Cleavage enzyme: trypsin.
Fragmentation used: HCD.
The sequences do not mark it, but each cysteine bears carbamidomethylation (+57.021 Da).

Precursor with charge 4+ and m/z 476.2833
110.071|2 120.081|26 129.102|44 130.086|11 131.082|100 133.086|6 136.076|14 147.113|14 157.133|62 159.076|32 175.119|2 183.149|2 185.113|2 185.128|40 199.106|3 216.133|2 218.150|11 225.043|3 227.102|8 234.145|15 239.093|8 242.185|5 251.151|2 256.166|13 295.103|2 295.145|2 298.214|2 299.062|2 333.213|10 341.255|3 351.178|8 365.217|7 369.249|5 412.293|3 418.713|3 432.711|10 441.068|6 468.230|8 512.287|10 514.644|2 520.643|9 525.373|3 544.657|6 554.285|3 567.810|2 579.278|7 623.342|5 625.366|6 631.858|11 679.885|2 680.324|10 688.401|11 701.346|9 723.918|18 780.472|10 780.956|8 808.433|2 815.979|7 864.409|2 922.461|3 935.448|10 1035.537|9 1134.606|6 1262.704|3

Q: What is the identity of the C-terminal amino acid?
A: The residue is lysine (K).

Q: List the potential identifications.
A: SALALAIKVLNKTMDVSK (confident)

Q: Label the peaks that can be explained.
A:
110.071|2 [?] 120.081|26 [?] 129.102|44 [y1-H2O+] 130.086|11 [y1-NH3+] 131.082|100 [a2+] 133.086|6 [?] 136.076|14 [?] 147.113|14 [y1+] 157.133|62 [internal AL-CO] 159.076|32 [b2+] 175.119|2 [?] 183.149|2 [?] 185.113|2 [?] 185.128|40 [internal AL] 199.106|3 [?] 216.133|2 [y2-H2O+] 218.150|11 [?] 225.043|3 [?] 227.102|8 [?] 234.145|15 [y2+] 239.093|8 [?] 242.185|5 [internal IK] 251.151|2 [?] 256.166|13 [internal ALA] 295.103|2 [?] 295.145|2 [?] 298.214|2 [internal LAL] 299.062|2 [?] 333.213|10 [y3+] 341.255|3 [internal IKV] 351.178|8 [?] 365.217|7 [?] 369.249|5 [internal ALAL] 412.293|3 [internal AIKV] 418.713|3 [?] 432.711|10 [?] 441.068|6 [?] 468.230|8 [?] 512.287|10 [?] 514.644|2 [?] 520.643|9 [y14+++] 525.373|3 [?] 544.657|6 [?] 554.285|3 [?] 567.810|2 [y10++] 579.278|7 [y5+] 623.342|5 [y11-NH3++] 625.366|6 [?] 631.858|11 [y11++] 679.885|2 [y12-NH3++] 680.324|10 [y6+] 688.401|11 [y12++] 701.346|9 [?] 723.918|18 [y13++] 780.472|10 [y14++] 780.956|8 [?] 808.433|2 [y7+] 815.979|7 [y15++] 864.409|2 [?] 922.461|3 [y8+] 935.448|10 [?] 1035.537|9 [y9+] 1134.606|6 [y10+] 1262.704|3 [y11+]

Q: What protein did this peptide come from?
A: Proteasome subunit alpha type-4 (PSMA4, P25789), residues 188 to 205.